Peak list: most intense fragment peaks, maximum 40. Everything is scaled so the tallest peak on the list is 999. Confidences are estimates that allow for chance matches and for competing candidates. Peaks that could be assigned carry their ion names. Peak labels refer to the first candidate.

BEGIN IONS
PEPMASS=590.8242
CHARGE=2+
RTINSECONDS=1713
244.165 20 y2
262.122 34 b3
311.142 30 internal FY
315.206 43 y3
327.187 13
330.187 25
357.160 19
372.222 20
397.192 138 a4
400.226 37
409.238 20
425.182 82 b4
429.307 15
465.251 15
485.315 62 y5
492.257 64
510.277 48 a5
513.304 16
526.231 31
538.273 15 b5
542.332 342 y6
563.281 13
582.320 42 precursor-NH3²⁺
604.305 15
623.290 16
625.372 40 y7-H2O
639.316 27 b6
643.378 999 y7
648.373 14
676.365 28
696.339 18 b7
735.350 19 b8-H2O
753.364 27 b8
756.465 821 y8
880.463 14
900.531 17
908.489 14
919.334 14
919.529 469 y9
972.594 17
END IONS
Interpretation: GGFYITGGLAPK
Confidence: 0.99
PTMs: none | Theoretical neutral mass: 1179.6288 Da | Share of listed intensity explained: 88% | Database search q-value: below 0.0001 | Measured neutral mass: 1179.634 Da | Stretches of unproven order: G1-F3, P11-K12

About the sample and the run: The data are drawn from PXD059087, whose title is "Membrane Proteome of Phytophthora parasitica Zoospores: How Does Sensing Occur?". In terms of species, the sample is from Phytophthora nicotianae. Sample details: material: zoospore flagella membrane fraction; time: zoospore stage; medium: V8 liquid medium, then 2% water agar for 7 days, zoospores released in water; extract: membrane-enriched (Mem-PER), SDS-PAGE gel band in-gel tryptic digest. Enzymatic digestion was performed using trypsin. MS instrument: timsTOF Pro.